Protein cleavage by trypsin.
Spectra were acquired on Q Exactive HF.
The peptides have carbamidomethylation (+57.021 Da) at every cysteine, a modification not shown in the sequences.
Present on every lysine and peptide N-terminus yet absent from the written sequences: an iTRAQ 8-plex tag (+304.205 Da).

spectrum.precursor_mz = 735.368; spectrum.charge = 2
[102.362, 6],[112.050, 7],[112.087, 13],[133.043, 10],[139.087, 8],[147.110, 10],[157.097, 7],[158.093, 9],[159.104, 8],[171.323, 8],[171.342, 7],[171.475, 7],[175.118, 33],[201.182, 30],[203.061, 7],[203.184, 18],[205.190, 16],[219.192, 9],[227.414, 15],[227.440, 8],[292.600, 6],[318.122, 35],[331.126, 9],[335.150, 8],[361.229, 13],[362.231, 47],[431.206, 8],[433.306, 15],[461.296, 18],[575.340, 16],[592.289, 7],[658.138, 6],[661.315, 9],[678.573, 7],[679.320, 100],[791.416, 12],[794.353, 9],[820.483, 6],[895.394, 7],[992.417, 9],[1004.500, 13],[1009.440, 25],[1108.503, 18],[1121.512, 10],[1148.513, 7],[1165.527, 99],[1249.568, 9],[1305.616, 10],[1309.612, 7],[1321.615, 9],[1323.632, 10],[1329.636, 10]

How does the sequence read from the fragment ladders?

The precursor m/z of 735.368 at charge 2+ translates to a neutral mass of 1468.721 Da.

We read the y series from the C-terminus, starting from water plus a proton (19.018):
y1 175.118: +156.100 = R
y2 335.150: +160.032 = C(+57.02)
y ion 592.289: +257.139 = tentatively R + T, order unknown
y ion 679.320: +87.031 = S
y ion 794.353: +115.033 = D
y ion 895.394: +101.041 = T
y ion 1009.440: +114.046 = N
y ion 1108.503: +99.063 = V
Interval from the last y ion to the full peptide (MH+): 361.23 = G with the terminal +304.21

b ions in order from the N-terminus, measured from a proton (1.007):
b1 362.231: +361.224 = G with the terminal +304.21
b2 461.296: +99.065 = V
b3 575.340: +114.044 = N
b5 791.416: +216.076 = tentatively D + T, or E + S, order unknown

The steps fix GVNTDS<gap 257.139>CR, where a mass stands for residues that they leave open.

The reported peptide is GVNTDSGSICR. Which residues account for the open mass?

GSI accounts for the 257.139 gap (calc. 257.138).
Calculated mass 1468.725 Da; observed 1468.721 Da.

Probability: 99%
Annotation:
* 112.087 = imm(R-NH3)
* 133.043 = imm(C(cam))
* 158.093 = y1-NH3
* 175.118 = y1
* 318.122 = y2-NH3
* 331.126 = internal NTD
* 335.150 = y2
* 362.231 = b1
* 431.206 = y3-NH3
* 433.306 = a2
* 461.296 = b2
* 575.340 = b3
* 592.289 = y5
* 661.315 = y6-H2O
* 679.320 = y6
* 791.416 = b5
* 794.353 = y7
* 895.394 = y8
* 992.417 = y9-NH3
* 1004.500 = b8-H2O
* 1009.440 = y9
* 1108.503 = y10